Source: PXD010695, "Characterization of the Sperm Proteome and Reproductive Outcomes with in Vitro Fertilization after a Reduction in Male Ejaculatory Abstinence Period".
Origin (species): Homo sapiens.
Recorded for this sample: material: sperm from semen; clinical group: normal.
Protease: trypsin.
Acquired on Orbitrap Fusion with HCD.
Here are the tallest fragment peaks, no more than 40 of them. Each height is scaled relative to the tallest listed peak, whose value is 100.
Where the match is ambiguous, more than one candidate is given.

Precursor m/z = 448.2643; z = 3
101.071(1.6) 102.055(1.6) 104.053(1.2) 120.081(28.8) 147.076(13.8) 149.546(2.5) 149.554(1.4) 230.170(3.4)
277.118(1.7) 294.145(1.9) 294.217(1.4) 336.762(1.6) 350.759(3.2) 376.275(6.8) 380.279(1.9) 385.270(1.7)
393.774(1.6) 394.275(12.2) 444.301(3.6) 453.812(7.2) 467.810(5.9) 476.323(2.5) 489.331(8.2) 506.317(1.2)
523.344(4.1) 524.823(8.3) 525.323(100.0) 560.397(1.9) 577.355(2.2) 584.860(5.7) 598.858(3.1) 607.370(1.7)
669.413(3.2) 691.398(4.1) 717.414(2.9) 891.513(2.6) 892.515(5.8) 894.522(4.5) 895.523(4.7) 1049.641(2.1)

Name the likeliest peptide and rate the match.
[+229.1629]-K[+229.1629]LSFDFQ 99%

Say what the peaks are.
- y1, 147.076
- y2, 294.145
- b1 2+, 294.217
- b2 2+, 350.759
- b3 2+, 394.275
- b4 2+, 467.810
- b5, 1049.641
- b5 2+, 525.323
- b6 2+, 598.858
- y2-NH3, 277.118
- b3-H2O 2+, 385.270
- imm. Q, 101.071
- imm. F, 120.081
- tag ion, 230.170

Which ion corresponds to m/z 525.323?
The peak at m/z 525.323 is the ion b5 2+, which here means the first 5 residues (KLSFD), charge 2+.

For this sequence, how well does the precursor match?
Calculated m/z: 448.2639; error: +0.9 ppm.

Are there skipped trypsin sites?
Cleavage was missed after K1, for a total of 1.